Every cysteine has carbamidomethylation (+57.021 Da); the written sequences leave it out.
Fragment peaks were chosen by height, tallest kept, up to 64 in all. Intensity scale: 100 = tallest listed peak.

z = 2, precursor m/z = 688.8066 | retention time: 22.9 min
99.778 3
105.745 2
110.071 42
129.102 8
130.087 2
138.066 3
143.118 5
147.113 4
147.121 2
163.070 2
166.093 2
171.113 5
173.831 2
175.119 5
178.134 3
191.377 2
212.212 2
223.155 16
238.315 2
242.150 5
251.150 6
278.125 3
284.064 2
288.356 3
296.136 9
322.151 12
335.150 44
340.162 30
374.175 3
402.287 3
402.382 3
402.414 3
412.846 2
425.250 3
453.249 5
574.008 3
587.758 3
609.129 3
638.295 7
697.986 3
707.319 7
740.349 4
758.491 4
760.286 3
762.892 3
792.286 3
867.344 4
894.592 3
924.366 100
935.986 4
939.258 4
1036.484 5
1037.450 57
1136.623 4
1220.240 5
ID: TTHIGCGVTDCR
Reliability: 99%
Elemental formula: C53H89N19O20S2; Calculated monoisotopic mass: 1375.5973 Da; Bonds covered: 7 of 11; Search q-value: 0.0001; Protein match: Venom allergen-like protein 12 (Q1WIQ4); Residues: 138-149; Taxon: Schistosoma mansoni; Precursor neutral mass: 1375.599 Da; Stretches of unproven order: G7-D10
Peaks accounted for: 110.07 [H immonium] | 143.12 [internal IG-CO] | 171.11 [internal IG] | 175.12 [y1] | 223.16 [internal HI-CO] | 251.15 [internal HI] | 322.15 [b3-H2O] | 335.15 [y2] | 340.16 [b3] | 425.25 [a4] | 453.25 [b4] | 587.76 [y10 2+] | 707.32 [y6] | 867.34 [y7] | 924.37 [y8] | 1037.45 [y9]

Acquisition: Sample source (organism): Schistosoma mansoni. Conditions of this sample: material: esophageal fragment; time: adult, 45 days after mouse infection. The digestion used trypsin.